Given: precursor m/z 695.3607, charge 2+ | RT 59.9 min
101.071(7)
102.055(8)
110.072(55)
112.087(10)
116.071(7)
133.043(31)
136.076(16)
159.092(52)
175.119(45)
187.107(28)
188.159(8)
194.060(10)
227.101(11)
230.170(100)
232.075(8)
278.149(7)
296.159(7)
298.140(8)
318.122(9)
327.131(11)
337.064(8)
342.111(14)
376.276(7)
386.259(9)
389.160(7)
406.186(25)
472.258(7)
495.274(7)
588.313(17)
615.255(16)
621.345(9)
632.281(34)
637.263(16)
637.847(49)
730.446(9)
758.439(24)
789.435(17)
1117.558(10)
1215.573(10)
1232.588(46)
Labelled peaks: 175.119 y1 +R | 406.186 y3 +AC[+57.0215] | 632.281 y5 +PE | 495.274 y6++ +K[+229.1629] | 588.313 y7++ +W | 637.847 y8++ +V | 758.439 b4 | 318.122 y2-NH3 | 389.160 y3-NH3 | 615.255 y5-NH3 | 187.107 a2 | 730.446 a4 | 227.101 internal PE | 232.075 internal AC[+57.0215] | 298.140 internal PEA | 102.055 imm. E | 112.087 imm. R-NH3 | 133.043 imm. C(cam) | 159.092 imm. W | 230.170 whole tag
Assignment: DVWK[+229.1629]PEAC[+57.0215]R - 99%
PTMs: a TMT 6/10/11-plex tag on K4 and carbamidomethylation on C8
Calculated mass: 1388.7074 Da
Mass error: -0.4 ppm
Backbone bonds with an ion: 6 of 8
Neutral mass: 1388.707 Da

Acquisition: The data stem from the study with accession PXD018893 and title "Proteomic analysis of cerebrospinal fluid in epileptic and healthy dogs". The sample under study is from Canis lupus familiaris. Cerebrospinal fluid proteomes of healthy dogs, dogs with idiopathic epilepsy with or without antiepileptic medication, and dogs with seizures due to structural brain abnormalities were compared. Individual samples were TMT-labelled and multiplexed with a pooled internal standard. CSF proteins (35 µg) reduced, alkylated, acetone-precipitated, trypsin-digested, TMT sixplex labelled with pooled internal standard; nanoLC on 50 cm PepMap C18, 120 min gradient, Q Exactive Plus positive mode DDA Top8 with HCD. Sample conditions: material: cerebrospinal fluid. Protease: trypsin. The mass spectrometer was Q Exactive Plus.